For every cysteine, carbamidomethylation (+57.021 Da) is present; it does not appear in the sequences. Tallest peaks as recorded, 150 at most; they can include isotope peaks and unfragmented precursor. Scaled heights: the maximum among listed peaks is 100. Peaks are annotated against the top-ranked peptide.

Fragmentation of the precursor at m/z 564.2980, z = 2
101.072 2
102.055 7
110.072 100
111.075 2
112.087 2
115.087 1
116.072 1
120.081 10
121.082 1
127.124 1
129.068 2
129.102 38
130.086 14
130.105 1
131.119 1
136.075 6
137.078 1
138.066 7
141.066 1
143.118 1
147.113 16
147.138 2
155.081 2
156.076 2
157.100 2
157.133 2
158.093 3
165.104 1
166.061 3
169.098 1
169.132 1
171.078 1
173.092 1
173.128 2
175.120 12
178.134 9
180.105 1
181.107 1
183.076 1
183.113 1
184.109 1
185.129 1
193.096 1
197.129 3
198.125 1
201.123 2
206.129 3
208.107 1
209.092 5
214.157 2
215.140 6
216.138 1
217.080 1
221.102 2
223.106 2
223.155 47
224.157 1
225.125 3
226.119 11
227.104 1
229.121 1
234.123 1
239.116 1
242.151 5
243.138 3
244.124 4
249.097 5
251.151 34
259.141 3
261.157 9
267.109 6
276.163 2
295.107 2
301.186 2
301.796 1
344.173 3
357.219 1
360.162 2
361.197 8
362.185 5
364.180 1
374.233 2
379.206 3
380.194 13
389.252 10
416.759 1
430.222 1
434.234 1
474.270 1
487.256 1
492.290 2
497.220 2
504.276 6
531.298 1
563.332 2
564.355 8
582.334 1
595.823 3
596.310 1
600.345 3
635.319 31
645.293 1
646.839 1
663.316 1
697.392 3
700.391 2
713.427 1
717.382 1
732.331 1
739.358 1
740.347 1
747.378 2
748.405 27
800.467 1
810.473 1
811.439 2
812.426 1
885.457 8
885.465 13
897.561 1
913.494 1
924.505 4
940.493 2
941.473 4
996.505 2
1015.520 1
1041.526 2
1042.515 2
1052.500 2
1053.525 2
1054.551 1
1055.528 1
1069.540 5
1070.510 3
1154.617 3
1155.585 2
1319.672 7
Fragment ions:
y1: 175.120
y3: 389.252
y4: 504.276
y5: 635.319
y6: 748.405
y7: 885.465
b2: 243.138
b3: 380.194
y1-NH3: 158.093
y2-NH3: 259.141
y4-NH3: 487.256
y7-H2O++: 434.234
y8-H2O: 996.505
b2-H2O: 225.125
b3-H2O: 362.185
a2: 215.140
IMD internal: 360.162
HIMD internal: 497.220
immonium E: 102.055
immonium H: 110.072
immonium R-NH3: 112.087
immonium H isotope: 111.075
Proposed sequence: LEHIMDLTR
Reliability: 0.99
Theoretical neutral mass: 1126.5805 Da; Mass error: +0.9 ppm; Intensity explained: 38%; Bonds covered: 6 of 8; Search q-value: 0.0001

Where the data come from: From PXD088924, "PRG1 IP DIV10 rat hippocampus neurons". Sample source (organism): Rattus norvegicus. The sample: material: primary hippocampal neurons, immunoprecipitate; time: 10 days in vitro. The digest was prepared with trypsin. The mass spectrometer used for acquisition was Q Exactive HF-X. Fragment peaks have been charge-reduced to 1+ wherever their charge could be determined.